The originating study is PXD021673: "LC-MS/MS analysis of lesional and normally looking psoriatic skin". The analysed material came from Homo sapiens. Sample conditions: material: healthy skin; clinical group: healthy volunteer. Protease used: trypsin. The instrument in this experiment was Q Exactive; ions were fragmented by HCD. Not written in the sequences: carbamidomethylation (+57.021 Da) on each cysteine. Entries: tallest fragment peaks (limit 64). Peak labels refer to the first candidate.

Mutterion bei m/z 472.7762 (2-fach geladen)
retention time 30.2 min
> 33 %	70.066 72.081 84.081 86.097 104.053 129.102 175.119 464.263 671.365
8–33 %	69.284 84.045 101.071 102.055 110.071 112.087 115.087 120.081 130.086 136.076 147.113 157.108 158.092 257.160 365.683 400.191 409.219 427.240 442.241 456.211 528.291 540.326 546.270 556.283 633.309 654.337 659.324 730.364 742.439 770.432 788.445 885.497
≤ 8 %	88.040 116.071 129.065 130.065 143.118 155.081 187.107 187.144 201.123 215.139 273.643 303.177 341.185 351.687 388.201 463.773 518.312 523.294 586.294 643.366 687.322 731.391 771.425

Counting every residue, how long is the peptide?
The peptide has 8 residues.

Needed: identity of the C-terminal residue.
R = arginine.

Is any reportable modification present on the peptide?
No, nothing to report.

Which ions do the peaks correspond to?
y1 +R at 175.119, y4 +IMV at 518.312, y7 +GNV at 788.445, b4 at 427.240, b5 +I at 540.326, b6 +M at 671.365, b7 +V at 770.432, y1-H2O at 157.108, y1-NH3 at 158.092, y2-NH3 at 257.160, y3-NH3 at 388.201, y7-NH3 at 771.425, b5-NH3 at 523.294, b6-NH3 at 654.337, a6 at 643.366, a7 at 742.439, p-H2O++ at 463.773, p-NH3++ at 464.263, imm(V) at 72.081, imm(L/I) at 86.097, imm(M) at 104.053, imm(R-NH3) at 112.087

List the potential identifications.
1. RGNVIMVR, probability 99%

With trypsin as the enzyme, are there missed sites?
1: after R1.

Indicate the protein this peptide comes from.
Ankyrin-1 (ANK1, P16157), residues 249 to 256.

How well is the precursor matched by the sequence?
Calculated m/z: 472.7766; error: -0.7 ppm.